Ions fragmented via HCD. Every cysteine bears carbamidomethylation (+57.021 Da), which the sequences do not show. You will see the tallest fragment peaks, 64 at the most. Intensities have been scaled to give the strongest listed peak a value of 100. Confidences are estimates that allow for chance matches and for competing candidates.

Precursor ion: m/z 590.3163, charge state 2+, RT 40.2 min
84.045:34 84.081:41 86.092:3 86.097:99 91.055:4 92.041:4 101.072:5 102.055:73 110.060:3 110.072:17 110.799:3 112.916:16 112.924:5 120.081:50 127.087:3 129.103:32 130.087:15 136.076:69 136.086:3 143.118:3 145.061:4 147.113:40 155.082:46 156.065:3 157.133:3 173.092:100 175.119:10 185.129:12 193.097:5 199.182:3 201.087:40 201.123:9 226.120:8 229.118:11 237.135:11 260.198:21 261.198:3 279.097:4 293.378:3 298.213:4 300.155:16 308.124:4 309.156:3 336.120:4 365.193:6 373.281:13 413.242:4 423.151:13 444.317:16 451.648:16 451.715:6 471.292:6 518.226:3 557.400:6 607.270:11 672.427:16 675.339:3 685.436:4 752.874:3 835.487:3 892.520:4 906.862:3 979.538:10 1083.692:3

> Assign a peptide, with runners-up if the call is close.
AESGYDIALLK
Estimated confidence: secure
Other possibilities: none close

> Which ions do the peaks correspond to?
  84.045 Imm-E-H2O
  84.081 Imm-K-NH3
  86.097 Imm-L/I
  102.055 Imm-E
  129.103 y1-H2O
  130.087 y1-NH3
  136.076 Imm-Y
  145.061 int SG
  147.113 y1
  157.133 int IA-CO
  173.092 a2
  185.129 int IA
  201.087 b2
  201.123 int DI-CO
  229.118 int DI
  260.198 y2
  279.097 int YD
  298.213 int IAL
  300.155 int DIA
  308.124 int SGY
  336.120 int GYD
  373.281 y3
  413.242 int DIAL
  423.151 int SGYD
  444.317 y4
  557.400 y5
  672.427 y6
  835.487 y7
  892.520 y8
  979.538 y9

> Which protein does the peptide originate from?
Coagulation factor XI (F11, P03951), residues 475 to 485.

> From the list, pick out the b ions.
b2.